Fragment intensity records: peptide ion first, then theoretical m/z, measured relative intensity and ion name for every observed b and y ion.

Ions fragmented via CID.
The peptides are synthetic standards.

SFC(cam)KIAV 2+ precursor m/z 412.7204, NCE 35
118.086 | 1 <y1>; 189.123 | 7 <y2>
235.108 | 28 <b2>; 262.120 | 1 <b4++>
295.670 | 4 <y5++>; 302.207 | 1 <y3>
318.662 | 1 <b5++>; 354.181 | 10 <b6++>
369.204 | 9 <y6++>; 395.138 | 10 <b3>
430.302 | 10 <y4>; 523.233 | 3 <b4>
590.333 | 100 <y5>; 636.317 | 13 <b5>
707.354 | 30 <b6>; 737.401 | 1 <y6>

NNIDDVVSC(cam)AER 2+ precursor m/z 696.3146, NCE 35
229.093 | 13 <b2>; 304.162 | 5 <y2>
342.177 | 23 <b3>; 361.169 | 1 <y6++>
375.199 | 8 <y3>; 457.204 | 6 <b4>
468.216 | 1 <y8++>; 525.730 | 1 <y9++>
535.229 | 20 <y4>; 572.231 | 7 <b5>
582.272 | 3 <y10++>; 622.261 | 100 <y5>
639.293 | 5 <y11++>; 671.299 | 26 <b6>
721.330 | 77 <y6>; 770.368 | 31 <b7>
820.398 | 16 <y7>; 857.400 | 7 <b8>
935.425 | 21 <y8>; 1017.431 | 4 <b9>
1050.452 | 91 <y9>; 1088.468 | 4 <b10>
1163.536 | 27 <y10>; 1217.510 | 6 <b11>
1277.579 | 1 <y11>

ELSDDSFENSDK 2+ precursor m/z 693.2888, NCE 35
243.134 | 11 <b2>; 262.140 | 11 <y2>
330.166 | 4 <b3>; 349.172 | 28 <y3>
370.167 | 1 <y6++>; 445.193 | 7 <b4>
463.215 | 75 <y4>; 471.196 | 1 <y8++>
528.709 | 3 <y9++>; 560.220 | 11 <b5>
572.225 | 76 <y10++>; 592.257 | 91 <y5>
647.252 | 5 <b6>; 739.326 | 80 <y6>
794.320 | 5 <b7>; 826.358 | 94 <y7>
923.363 | 13 <b8>; 941.385 | 58 <y8>
1037.406 | 4 <b9>; 1056.412 | 39 <y9>
1124.438 | 3 <b10>; 1143.444 | 100 <y10>
1239.465 | 5 <b11>; 1256.528 | 1 <y11>

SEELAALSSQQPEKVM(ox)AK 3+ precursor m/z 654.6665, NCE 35
217.082 | 11 <b2>; 218.150 | 1 <y2>
346.124 | 14 <b3>; 361.199 | 1 <y6++>
365.185 | 2 <y3>; 409.726 | 12 <y7++>
459.209 | 13 <b4>; 473.755 | 5 <y8++>
530.246 | 17 <b5>; 537.784 | 17 <y9++>
581.300 | 30 <y10++>; 592.349 | 3 <y5>
601.283 | 14 <b6>; 624.816 | 51 <y11++>
681.358 | 61 <y12++>; 714.367 | 19 <b7>
716.877 | 100 <y13++>; 752.395 | 94 <y14++>
799.407 | 3 <b15++>; 801.399 | 11 <b8>
808.937 | 44 <y15++>; 818.444 | 3 <y7>
872.925 | 3 <b16++>; 873.459 | 97 <y16++>
888.431 | 3 <b9>; 908.443 | 1 <b17++>
937.980 | 1 <y17++>; 946.503 | 1 <y8>
1016.490 | 1 <b10>; 1074.561 | 1 <y9>
1144.548 | 3 <b11>; 1161.593 | 1 <y10>
1248.625 | 1 <y11>; 1370.643 | 1 <b13>

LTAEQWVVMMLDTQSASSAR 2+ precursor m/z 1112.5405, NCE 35
333.188 | 4 <y3>; 415.219 | 2 <b4>
420.220 | 15 <y4>; 491.257 | 10 <y5>
518.257 | 1 <y10++>; 543.277 | 5 <b5>
578.289 | 29 <y6>; 649.297 | 1 <y12++>
706.348 | 17 <y7>; 729.357 | 7 <b6>
748.366 | 1 <y14++>; 807.396 | 37 <y8>
828.425 | 22 <b7>; 841.405 | 2 <y15++>
905.435 | 8 <y16++>; 922.422 | 100 <y9>
927.493 | 30 <b8>; 1005.475 | 5 <y18++>
1035.506 | 69 <y10>; 1055.998 | 7 <y19++>
1058.534 | 43 <b9>; 1166.547 | 66 <y11>
1189.574 | 32 <b10>; 1297.588 | 84 <y12>
1302.658 | 40 <b11>; 1396.656 | 71 <y13>
1417.685 | 12 <b12>; 1495.724 | 31 <y14>
1518.733 | 13 <b13>; 1646.792 | 11 <b14>
1681.804 | 12 <y15>; 1733.824 | 6 <b15>
1804.861 | 6 <b16>; 1809.862 | 2 <y16>
1891.893 | 6 <b17>; 1938.905 | 1 <y17>
1978.925 | 2 <b18>